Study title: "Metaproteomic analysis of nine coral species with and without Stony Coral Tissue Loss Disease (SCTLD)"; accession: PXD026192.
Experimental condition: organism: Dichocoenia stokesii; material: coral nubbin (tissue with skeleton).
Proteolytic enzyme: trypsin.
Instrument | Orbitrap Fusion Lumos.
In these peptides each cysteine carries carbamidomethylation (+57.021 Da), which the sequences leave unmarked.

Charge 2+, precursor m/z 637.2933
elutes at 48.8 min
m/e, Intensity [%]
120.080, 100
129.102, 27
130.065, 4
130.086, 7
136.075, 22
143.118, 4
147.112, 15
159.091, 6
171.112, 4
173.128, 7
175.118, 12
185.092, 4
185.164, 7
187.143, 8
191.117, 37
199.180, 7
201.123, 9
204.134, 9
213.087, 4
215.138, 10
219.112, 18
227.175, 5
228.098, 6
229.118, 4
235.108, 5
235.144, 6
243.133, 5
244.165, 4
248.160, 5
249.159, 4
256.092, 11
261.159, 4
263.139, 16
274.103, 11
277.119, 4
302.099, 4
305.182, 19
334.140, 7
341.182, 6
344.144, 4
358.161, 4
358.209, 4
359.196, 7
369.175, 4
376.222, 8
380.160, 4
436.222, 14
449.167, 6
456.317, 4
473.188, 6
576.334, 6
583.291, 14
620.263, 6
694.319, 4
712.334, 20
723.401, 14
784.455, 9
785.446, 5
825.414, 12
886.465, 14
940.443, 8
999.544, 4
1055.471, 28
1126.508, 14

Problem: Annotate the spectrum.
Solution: y1 +K = 147.11, y2 +G = 204.13, y3 +T = 305.18, y4 +M = 436.22, y5 +F = 583.29, y6 +E = 712.33, y7 +I = 825.41, y8 +D = 940.44, y9 +D = 1055.47, y10 +A = 1126.51, b2 +FA = 219.11, b3 +D = 334.14, b4 +D = 449.17, y1-H2O = 129.10, y1-NH3 = 130.09, y6-H2O = 694.32, a2 = 191.12, int(DI-CO) = 201.12, int(IE-CO) = 215.14, int(DI) = 229.12, int(IE) = 243.13, int(EF) = 277.12, int(ADD) = 302.10, int(DDI) = 344.14, int(DIE) = 358.16, int(DDIE) = 473.19, F immonium = 120.08

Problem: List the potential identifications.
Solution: FADDIEFMTGK
Conf.: confident, 99%

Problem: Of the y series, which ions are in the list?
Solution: y1, y2, y3, y4, y5, y6, y7, y8, y9 and y10.

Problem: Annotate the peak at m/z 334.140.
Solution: m/z 334.140 is due to b3, that is, the first 3 residues (FAD), charge 1+.

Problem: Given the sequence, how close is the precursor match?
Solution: Error in ppm: +1.9 (calculated m/z 637.2921).